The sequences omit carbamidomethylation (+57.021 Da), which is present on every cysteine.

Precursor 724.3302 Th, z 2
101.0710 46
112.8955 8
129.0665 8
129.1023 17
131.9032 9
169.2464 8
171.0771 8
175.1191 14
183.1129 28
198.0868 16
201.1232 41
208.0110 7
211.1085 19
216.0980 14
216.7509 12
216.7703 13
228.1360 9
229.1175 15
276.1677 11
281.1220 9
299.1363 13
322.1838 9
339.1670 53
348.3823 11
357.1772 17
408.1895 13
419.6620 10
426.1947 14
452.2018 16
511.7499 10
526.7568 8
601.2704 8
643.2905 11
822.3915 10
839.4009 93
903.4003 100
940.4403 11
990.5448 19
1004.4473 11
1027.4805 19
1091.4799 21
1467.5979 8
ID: EVQSTPYSSM[Oxidation]FR, 99%
Molecular formula: C62H94N16O22S; Calculated mass: 1446.6449 Da; Intensity explained: 69%; Bond coverage: 7 of 11; Protein's organism: Anncaliia algerae; Residues the ladder does not order: E1-V2, P6-Y7, S8-M10
Labelled peaks: y1 = 175.1191, y2 = 322.1838, y5 = 643.2905, y7 = 903.4003, y7++ = 452.2018, y8 = 1004.4473, y9 = 1091.4799, b2 = 229.1175, b3 = 357.1772, y7-CH4SO = 839.4009, y9-CH4SO = 1027.4805, y10-H2O++ = 601.2704, b2-H2O = 211.1085, b3-H2O = 339.1670, b4-H2O = 426.1947, a2 = 201.1232, internal-QS-H2O = 198.0868, internal-QS = 216.0980, internal-VQ = 228.1360, immonium Q = 101.0710

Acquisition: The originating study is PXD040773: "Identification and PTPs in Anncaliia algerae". Sample origin: Anncaliia algerae. Experimental condition: material: purified polar tubes from germinated spores; extract: 2.5% SDS extract. Digestion of the proteins employed trypsin. Acquired on Q Exactive HF with HCD.